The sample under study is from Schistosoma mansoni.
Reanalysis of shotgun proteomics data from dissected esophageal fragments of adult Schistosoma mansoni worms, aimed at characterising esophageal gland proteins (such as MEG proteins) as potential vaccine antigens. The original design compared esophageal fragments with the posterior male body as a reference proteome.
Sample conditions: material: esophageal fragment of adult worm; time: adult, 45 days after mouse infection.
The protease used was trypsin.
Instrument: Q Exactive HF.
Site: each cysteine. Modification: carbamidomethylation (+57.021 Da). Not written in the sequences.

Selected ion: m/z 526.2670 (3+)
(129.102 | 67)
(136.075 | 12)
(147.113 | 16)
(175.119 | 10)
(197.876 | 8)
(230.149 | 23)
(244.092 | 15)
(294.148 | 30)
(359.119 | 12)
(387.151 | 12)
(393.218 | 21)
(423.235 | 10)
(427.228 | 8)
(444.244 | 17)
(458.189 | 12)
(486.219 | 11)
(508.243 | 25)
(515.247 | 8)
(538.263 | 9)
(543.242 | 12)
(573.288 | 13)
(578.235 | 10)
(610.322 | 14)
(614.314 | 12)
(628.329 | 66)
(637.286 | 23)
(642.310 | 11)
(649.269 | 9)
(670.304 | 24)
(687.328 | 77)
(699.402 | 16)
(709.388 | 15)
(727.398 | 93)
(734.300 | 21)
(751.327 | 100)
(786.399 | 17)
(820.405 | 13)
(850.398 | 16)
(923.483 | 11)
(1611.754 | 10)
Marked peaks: 147.113 (y1+ +K) | 294.148 (y2+ +M(ox)) | 393.218 (y3+ +V) | 508.243 (y4+ +D) | 637.286 (y5+ +E) | 751.327 (y6+ +N) | 850.398 (y7+ +V) | 628.329 (b6+) | 727.398 (b7+ +V) | 129.102 (y1-H2O+) | 230.149 (y2-CH4SO+) | 444.244 (y4-CH4SO+) | 573.288 (y5-CH4SO+) | 687.328 (y6-CH4SO+) | 734.300 (y6-NH3+) | 786.399 (y7-CH4SO+) | 610.322 (b6-H2O+) | 709.388 (b7-H2O+) | 923.483 (b9-NH3+) | 699.402 (a7+) | 244.092 (internal NE) | 359.119 (internal NED) | 387.151 (internal AEGE) | 458.189 (internal VNED)
Suggested sequence: LKAEGEVVNEDVM(ox)K (99%)
Mods: oxidation on M13 | Chemical formula: C66H113N17O25S | Monoisotopic mass: 1575.7814 Da | Explained intensity: 81% | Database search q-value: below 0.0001 | From protein: Coatomer subunit delta (A0A5K4F7M2) | Protein positions: 259-272 | Stretches of unproven order: L1-E6